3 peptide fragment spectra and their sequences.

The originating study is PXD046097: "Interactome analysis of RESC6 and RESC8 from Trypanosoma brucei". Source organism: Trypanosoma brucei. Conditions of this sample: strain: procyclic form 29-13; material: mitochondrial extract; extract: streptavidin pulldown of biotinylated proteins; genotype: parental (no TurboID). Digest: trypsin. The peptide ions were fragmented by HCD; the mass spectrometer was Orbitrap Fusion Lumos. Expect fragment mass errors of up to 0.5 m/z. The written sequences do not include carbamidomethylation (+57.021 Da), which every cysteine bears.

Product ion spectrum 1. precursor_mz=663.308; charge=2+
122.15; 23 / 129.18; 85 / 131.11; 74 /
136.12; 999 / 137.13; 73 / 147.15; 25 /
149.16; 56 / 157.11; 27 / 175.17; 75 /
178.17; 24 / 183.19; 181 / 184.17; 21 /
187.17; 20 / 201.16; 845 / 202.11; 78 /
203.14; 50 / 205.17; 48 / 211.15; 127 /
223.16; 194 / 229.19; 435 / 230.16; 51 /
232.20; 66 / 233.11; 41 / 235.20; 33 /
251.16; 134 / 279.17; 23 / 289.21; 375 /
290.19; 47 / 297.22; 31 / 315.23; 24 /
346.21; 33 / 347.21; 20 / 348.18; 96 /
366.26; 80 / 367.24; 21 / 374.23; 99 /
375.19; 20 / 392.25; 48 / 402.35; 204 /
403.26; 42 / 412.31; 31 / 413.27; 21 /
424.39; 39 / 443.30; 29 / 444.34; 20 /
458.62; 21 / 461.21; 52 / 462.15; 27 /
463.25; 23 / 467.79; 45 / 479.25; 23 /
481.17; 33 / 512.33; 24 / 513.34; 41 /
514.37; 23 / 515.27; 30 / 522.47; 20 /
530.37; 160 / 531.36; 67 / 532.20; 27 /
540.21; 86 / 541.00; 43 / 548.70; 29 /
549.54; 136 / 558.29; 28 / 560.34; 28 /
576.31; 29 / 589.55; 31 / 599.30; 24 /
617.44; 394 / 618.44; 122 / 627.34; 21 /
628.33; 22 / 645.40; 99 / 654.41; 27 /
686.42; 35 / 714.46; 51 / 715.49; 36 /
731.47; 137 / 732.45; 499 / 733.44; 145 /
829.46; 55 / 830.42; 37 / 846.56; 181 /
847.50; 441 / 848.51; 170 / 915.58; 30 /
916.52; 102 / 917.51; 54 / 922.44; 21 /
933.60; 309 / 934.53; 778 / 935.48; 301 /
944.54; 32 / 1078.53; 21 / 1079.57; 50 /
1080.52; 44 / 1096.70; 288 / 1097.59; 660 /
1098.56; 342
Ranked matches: {"EVYSDN(deam)SQLGGR": "fairly high"}
Matched peaks:
imm(Y) 136.12
a2 201.16
y9 934.53
y10 1097.59
y7 732.45
y8 847.50
b2 229.19
y6 617.44
y3 289.21
y10 M+1 1098.56
y9 M+1 935.48
y4 402.35
y8 M+1 848.51
y5 530.37
y7 M+1 733.44
y10(2+) 549.54
b2-H2O 211.15
y6 M+1 618.44
y9-H2O 916.52
b3-H2O 374.23
y1 175.17
y5 M+1 531.36
y2 232.20
y8-H2O 829.46
b4-H2O 461.21
y7-H2O 714.46
y10-H2O 1079.57
b3 392.25
y4 M+1 403.26
y5-NH3 513.34
b5-H2O 576.31
b4 479.25
b3-H2O M+1 375.19

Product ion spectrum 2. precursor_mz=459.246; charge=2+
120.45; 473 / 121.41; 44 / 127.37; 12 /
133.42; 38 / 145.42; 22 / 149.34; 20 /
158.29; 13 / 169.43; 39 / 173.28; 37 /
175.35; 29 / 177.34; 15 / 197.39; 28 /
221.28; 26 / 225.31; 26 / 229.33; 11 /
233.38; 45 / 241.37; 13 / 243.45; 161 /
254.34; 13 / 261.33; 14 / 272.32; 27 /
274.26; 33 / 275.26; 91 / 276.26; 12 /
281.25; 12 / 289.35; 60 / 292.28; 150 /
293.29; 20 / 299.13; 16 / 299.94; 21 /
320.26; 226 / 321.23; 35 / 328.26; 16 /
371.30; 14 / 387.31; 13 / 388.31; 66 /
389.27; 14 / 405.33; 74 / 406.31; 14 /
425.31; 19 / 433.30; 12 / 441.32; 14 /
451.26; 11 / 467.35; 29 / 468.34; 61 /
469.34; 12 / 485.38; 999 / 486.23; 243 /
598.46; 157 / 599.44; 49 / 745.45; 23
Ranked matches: {"N(deam)GFLPVGGR": "high"}
Matched peaks:
y5 485.38
y5 M+1 486.23
b3 320.26
y5(2+) 243.45
y6 598.46
a3 292.28
a4 405.33
y4 388.31
y5-NH3 468.34
y3 289.35
y6 M+1 599.44
b2 173.28
y1 175.35
y5-H2O 467.35
y3-NH3 272.32
y6(2+) 299.94
y4 M+1 389.27
y5-NH3 M+1 469.34

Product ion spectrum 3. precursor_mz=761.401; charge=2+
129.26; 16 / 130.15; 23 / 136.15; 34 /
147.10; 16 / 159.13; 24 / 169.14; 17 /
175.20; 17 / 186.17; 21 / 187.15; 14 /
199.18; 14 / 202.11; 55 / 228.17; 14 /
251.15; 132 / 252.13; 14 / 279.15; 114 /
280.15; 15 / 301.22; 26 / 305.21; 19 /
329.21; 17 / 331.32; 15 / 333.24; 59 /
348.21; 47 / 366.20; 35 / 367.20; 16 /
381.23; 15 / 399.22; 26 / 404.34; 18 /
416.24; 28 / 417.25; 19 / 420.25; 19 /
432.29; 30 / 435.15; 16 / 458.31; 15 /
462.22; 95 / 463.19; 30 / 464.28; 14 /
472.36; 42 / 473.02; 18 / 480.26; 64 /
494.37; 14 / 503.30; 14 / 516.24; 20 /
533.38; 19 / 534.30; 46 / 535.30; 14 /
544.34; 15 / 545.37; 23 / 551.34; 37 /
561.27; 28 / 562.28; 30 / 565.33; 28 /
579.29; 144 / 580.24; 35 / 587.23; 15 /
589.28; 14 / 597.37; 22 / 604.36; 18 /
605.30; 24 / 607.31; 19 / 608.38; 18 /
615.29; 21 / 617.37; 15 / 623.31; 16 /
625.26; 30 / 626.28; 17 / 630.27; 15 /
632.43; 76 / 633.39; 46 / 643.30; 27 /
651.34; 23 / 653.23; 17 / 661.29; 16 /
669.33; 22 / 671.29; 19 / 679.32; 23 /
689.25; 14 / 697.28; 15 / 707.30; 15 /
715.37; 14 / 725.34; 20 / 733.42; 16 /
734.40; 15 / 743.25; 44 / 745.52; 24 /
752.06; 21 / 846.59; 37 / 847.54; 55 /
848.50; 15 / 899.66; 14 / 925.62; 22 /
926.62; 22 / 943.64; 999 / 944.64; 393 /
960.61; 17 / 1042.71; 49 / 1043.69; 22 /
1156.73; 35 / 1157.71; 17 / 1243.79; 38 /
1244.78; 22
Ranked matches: {"N(deam)YSNVPTISIVTGR": "high"}
Matched peaks:
y9 943.64
y9 M+1 944.64
b5 579.29
a2 251.15
b2 279.15
b4-H2O 462.22
y6 632.43
b4 480.26
y3 333.24
y10 1042.71
b3-H2O 348.21
y9(2+) 472.36
y12 1243.79
y8 846.59
a5 551.34
b5 M+1 580.24
y11 1156.73
b3 366.20
imm(Y) 136.15
y4 432.29
b5-NH3 562.28
b5-H2O 561.27
y7 745.52
y5 545.37
y10 M+1 1043.69
y9-NH3 926.62
y12 M+1 1244.78
y9-H2O 925.62
y11 M+1 1157.71